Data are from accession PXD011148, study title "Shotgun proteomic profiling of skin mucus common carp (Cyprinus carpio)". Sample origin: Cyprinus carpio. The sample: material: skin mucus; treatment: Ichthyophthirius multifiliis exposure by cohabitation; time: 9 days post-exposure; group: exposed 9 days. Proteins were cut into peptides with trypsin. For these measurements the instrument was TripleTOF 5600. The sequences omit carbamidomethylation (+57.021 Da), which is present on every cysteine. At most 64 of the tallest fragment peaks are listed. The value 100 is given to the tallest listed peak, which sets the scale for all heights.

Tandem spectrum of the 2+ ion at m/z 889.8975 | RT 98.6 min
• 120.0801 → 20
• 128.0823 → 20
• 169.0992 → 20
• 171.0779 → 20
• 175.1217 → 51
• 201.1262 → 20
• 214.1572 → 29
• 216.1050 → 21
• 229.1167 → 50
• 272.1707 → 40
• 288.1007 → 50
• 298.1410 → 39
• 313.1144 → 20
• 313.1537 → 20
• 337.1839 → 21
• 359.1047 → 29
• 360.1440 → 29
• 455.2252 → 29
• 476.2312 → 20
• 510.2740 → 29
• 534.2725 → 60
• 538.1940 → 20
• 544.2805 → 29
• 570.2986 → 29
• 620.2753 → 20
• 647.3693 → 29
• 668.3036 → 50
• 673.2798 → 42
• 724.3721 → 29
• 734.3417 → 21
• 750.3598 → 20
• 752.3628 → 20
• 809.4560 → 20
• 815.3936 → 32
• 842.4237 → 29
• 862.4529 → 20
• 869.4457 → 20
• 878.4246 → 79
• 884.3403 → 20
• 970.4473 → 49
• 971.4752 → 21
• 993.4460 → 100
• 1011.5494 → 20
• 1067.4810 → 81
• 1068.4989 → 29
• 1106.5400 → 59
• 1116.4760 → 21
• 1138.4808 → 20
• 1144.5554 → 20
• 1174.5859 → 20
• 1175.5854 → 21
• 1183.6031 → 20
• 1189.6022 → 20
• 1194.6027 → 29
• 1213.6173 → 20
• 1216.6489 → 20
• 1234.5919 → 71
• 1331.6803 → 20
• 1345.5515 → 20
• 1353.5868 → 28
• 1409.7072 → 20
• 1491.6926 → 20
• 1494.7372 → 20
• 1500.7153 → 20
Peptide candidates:
- (ac)-MNEQQLDCALDLMR (confidence 0.99)
Formula: C71H119N21O26S3
Calculated monoisotopic mass: 1777.7797 Da
Error: +0.4 ppm
Bond coverage: 7 of 13
Observed mass: 1777.780 Da
Order not fixed by the main ion series: M1-N2, E3-Q4, C8-L10, D11-M13
Identified fragments:
| m/z | ion |
|---|---|
| 175.1217 | y1 |
| 288.1007 | b2 |
| 534.2725 | y4 |
| 878.4246 | y7 |
| 884.3403 | b7-NH3 |
| 993.4460 | y8 |
| 1106.5400 | y9 |
| 1234.5919 | y10 |
| 1491.6926 | y12 |